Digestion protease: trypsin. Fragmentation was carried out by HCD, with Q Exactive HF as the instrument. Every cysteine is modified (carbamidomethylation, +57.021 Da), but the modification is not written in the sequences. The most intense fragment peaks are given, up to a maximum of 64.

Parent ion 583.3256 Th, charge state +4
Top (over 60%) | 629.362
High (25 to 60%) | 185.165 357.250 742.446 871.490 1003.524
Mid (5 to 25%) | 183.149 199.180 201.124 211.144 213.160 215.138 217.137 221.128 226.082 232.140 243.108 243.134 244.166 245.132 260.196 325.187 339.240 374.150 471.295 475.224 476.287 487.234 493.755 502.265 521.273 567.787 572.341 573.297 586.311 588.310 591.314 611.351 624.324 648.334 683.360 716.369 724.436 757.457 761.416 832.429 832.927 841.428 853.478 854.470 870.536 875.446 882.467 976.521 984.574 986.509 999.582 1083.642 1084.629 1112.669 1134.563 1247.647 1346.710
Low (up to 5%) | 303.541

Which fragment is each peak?
mz,ion
185.17,IV-CO internal
201.12,VT internal
211.14,b2-NH3
213.16,IV internal
215.14,IE-CO internal
217.14,MI-CO internal
243.11,NQ internal
243.13,IE internal
245.13,MI internal
260.20,y2
325.19,NPL internal
339.24,y3-H2O
357.25,y3
374.15,NQM internal
471.30,y4
476.29,b4
487.23,LNQM internal
493.76,b9-NH3(2+)
502.27,b9(2+)
567.79,b10(2+)
572.34,y5
573.30,b5-H2O
591.31,b5
611.35,y6-H2O
624.32,b11(2+)
629.36,y6
648.33,b6
724.44,y7-H2O
742.45,y7
761.42,b7
853.48,y8-H2O
854.47,y8-NH3
871.49,y8
984.57,y9
1003.52,b9
1083.64,y10
1134.56,b10
1247.65,b11
1346.71,b12

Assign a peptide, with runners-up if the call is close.
KVTFN(+0.98)GLNQMIVIELGTNPLK (0.98)

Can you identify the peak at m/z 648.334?
At m/z 648.334: b6, corresponding to the first 6 residues (KVTFNG), charge 1+.

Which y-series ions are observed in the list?
y2, y3, y4, y5, y6, y7, y8, y9 and y10.